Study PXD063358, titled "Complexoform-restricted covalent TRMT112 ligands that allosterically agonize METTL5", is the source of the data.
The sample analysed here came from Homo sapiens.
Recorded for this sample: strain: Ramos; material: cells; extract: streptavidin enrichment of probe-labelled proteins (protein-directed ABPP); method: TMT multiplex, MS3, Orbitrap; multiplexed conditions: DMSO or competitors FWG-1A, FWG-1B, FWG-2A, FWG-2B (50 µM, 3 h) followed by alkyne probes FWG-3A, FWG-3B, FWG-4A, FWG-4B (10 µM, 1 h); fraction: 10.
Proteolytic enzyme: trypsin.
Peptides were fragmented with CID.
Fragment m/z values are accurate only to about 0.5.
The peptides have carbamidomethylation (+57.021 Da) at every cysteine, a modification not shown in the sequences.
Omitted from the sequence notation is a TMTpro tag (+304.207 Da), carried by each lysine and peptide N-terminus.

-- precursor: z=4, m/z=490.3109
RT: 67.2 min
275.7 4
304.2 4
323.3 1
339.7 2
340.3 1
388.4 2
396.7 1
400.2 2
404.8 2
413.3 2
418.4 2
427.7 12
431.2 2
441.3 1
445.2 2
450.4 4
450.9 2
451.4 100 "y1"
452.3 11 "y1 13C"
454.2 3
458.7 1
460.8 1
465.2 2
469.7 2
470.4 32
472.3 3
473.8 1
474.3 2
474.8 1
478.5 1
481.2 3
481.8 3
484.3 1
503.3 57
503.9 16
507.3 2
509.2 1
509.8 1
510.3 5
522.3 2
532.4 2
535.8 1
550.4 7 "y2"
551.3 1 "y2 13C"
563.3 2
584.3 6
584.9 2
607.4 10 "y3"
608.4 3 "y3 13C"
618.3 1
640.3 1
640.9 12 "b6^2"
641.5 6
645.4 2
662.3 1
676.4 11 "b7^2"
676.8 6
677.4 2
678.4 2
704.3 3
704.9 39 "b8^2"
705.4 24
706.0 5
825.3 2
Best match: KEFPGLAGVK 99%
Calculated mass: 1957.2182 Da | Precursor error: -1.9 ppm | Share of listed intensity explained: 43% | Bonds covered: 4 of 9 | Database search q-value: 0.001 | Precursor neutral mass: 1957.214 Da | Stretches of unproven order: K1-L6